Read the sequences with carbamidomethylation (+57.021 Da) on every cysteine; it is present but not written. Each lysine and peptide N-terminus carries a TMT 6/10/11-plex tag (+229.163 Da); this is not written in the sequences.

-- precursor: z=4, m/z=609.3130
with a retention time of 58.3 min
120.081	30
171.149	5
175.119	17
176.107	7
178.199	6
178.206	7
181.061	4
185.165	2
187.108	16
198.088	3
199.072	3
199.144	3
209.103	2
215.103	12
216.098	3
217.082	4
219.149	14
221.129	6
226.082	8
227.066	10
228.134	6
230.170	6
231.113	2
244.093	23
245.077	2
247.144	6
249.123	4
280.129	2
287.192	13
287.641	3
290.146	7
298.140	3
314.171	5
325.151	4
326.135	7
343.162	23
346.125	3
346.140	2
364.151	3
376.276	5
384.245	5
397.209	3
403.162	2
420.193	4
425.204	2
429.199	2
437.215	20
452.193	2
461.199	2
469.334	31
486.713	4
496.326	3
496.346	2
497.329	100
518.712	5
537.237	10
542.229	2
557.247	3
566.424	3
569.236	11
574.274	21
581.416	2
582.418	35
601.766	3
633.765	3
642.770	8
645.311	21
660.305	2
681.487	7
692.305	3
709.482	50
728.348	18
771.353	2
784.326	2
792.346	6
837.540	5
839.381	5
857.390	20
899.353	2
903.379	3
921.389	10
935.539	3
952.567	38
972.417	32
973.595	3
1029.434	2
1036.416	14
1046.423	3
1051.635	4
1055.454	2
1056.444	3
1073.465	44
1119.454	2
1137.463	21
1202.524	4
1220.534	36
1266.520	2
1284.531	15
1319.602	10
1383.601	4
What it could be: {"GPLLVQDVVFTDEM(ox)AHFDR": "99%"}
Theoretical neutral mass: 2433.2201 Da; Explained intensity: 85%; Bond coverage: 17 of 18; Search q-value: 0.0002; Observed mass: 2433.223 Da
Fragment assignments: y1 175.119 | y2 290.146 | y3 437.215 | y4 574.274 | y4^2 287.641 | y5 645.311 | y6 792.346 | y7 921.389 | y7^2 461.199 | y8 1036.416 | y8^2 518.712 | y8^3 346.140 | y9 1137.463 | y9^2 569.236 | y10 1284.531 | y10^2 642.770 | y11 1383.601 | y11^2 692.305 | b1 287.192 | b2 384.245 | b3 497.329 | b5 709.482 | b6 837.540 | b7 952.567 | b8 1051.635 | y4-NH3 557.247 | y6-CH4SO 728.348 | y7-CH4SO 857.390 | y7-H2O 903.379 | y7-CH4SO^2 429.199 | y7-H2O^2 452.193 | y8-CH4SO 972.417 | y8-CH4SO^2 486.713 | y9-CH4SO 1073.465 | y9-H2O 1119.454 | y9-CH4SO^2 537.237 | y10-CH4SO 1220.534 | y10-H2O 1266.520 | y10-H2O^2 633.765 | y11-CH4SO 1319.602 | y11-CH4SO^2 660.305 | b7-NH3 935.539 | a3 469.334 | a5 681.487 | internal VV-CO 171.149 | internal DV-CO 187.108 | internal TD-H2O 199.072 | internal VV 199.144 | internal AH 209.103 | internal DV 215.103 | internal QD-CO 216.098 | internal TD 217.082 | internal VF-CO 219.149 | internal FT-CO 221.129 | internal DE-H2O 227.066 | internal VQ 228.134 | internal FT-H2O 231.113 | internal QD 244.093 | internal DE 245.077 | internal VF 247.144 | internal FT 249.123 | internal DVV 314.171 | internal VQD 343.162 | internal TDE 346.125 | internal FTD 364.151 | F immonium 120.081 | cleaved tag 230.170

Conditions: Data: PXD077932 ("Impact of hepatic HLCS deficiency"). Sample organism: Mus musculus. Sample conditions: run type: fraction series; material: liver; genotype: Hlcs floxed; time: 24 h fasted; tmt mix: eGFP-injected control and iCre-injected Hlcs liver knockout; fraction: 2. Enzyme used for proteolysis: trypsin. The instrument was Orbitrap Fusion Lumos, and the fragmentation method was HCD.